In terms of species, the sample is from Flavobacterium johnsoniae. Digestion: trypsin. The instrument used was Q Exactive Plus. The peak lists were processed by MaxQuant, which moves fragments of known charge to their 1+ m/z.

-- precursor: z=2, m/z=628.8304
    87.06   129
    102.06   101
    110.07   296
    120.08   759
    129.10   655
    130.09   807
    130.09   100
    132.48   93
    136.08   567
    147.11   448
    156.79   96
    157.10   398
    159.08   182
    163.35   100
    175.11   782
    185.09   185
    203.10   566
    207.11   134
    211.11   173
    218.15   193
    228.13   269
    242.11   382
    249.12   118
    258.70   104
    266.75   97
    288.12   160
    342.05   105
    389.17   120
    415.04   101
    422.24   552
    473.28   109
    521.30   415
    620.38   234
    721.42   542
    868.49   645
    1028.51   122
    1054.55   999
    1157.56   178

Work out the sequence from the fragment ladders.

The precursor at m/z 628.8304 with charge 2+ has a neutral mass of 1255.646 Da.

Series: y; read from: C-terminus; start: water plus a proton (19.018):
y1 147.11: +128.09 = K
y2 218.15: +71.04 = A
y4 422.24: +204.09 = a gap that may be F + G (this step gives no order)
y5 521.30: +99.06 = V
y6 620.38: +99.08 = V
y7 721.42: +101.04 = T
y8 868.49: +147.07 = F
y? 1054.55: +186.06 = a gap that may be W, or A + D, or E + G (this step gives no order)
Taking the last y ion from MH+ leaves 202.10 = perhaps T + T

b ions in order from the N-terminus, measured from a proton (1.007):
b2 203.10: +202.09 = a gap that may be A + M, or C + V, or T + T (this step gives no order)
b? 389.17: +186.07 = a gap that may be W, or A + D, or E + G (this step gives no order)

That gives <gap 202.09><gap 186.07>FTVV<gap 204.09>AK; these steps do not settle the rest.

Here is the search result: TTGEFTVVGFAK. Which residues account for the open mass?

TT accounts for the 202.09 gap (calc. 202.095).
GE accounts for the 186.07 gap (calc. 186.064).
GF accounts for the 204.09 gap (calc. 204.090).
Its calculated mass is 1255.645 Da, and the precursor gives 1255.646.

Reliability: 99%
Assigned peaks:
102.06,Imm-E
120.08,Imm-F
129.10,y1-H2O
130.09,y1-NH3
147.11,y1
157.10,internal VG
159.08,internal TG
175.11,a2
185.09,b2-H2O
203.10,b2
218.15,y2
242.11,b3-H2O
249.12,internal FT
288.12,internal TGE
389.17,b4
422.24,y4
521.30,y5
620.38,y6
721.42,y7
868.49,y8
1054.55,y10